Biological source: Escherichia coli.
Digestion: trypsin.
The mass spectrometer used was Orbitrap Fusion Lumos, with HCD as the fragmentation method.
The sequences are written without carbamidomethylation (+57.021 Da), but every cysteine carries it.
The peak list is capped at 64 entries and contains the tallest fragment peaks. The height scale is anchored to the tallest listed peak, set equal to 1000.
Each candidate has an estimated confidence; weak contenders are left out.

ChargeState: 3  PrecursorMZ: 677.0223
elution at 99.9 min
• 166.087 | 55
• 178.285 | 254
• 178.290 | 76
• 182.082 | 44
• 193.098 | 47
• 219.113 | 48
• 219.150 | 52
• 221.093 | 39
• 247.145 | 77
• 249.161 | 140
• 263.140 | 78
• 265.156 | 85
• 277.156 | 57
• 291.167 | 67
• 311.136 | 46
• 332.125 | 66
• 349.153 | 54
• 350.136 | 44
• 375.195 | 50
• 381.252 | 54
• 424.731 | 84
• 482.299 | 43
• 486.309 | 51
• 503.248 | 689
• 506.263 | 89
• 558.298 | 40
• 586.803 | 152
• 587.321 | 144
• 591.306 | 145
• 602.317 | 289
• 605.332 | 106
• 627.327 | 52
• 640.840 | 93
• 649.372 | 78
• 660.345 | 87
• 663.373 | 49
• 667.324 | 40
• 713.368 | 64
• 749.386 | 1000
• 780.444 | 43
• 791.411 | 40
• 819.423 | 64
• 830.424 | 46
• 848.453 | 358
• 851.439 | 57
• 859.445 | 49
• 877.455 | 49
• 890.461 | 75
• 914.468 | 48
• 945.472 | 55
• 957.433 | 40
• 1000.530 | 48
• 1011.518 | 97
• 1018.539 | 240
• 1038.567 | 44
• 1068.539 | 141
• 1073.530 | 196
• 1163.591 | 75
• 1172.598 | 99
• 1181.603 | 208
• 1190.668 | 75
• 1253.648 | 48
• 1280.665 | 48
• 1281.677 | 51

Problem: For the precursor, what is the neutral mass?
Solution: The expression (m/z − 1.00728) × 3 evaluates to 2028.045 Da.

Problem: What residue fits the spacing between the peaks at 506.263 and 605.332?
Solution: Gap of 99.069 observed, consistent with residue mass 99.068 for valine (V).

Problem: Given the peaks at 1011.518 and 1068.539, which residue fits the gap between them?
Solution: The spacing of 57.021 matches glycine (G), whose residue mass is 57.021.

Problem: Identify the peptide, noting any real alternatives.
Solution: YIQTVWGLGYVFVPDGSK (99%)

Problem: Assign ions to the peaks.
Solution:
193.098: internal GY-CO
219.150: internal VF-CO
221.093: internal GY
247.145: internal VF
249.161: a2
263.140: internal YV
277.156: b2
291.167: y3
375.195: y7++
424.731: y8++
503.248: y5
506.263: b4
587.321: b5-H2O
602.317: y6
605.332: b5
749.386: y7
791.411: b6
830.424: b7-H2O
848.453: y8
1000.530: b9-H2O
1011.518: y9
1018.539: b9
1068.539: y10
1163.591: b10-H2O
1181.603: b10
1280.665: b11
1281.677: b11 M+1

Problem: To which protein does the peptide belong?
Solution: DNA-binding dual transcriptional regulator OmpR (ompR, P0AA18), residues 221 to 238.

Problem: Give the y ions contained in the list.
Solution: y3, y5, y6, y7, y8, y9 and y10.

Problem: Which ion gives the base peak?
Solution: That's y7 at m/z 749.386, in other words the last 7 residues (FVPDGSK), charge 1+.

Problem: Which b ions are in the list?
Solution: b2, b4, b5, b6, b9, b10 and b11.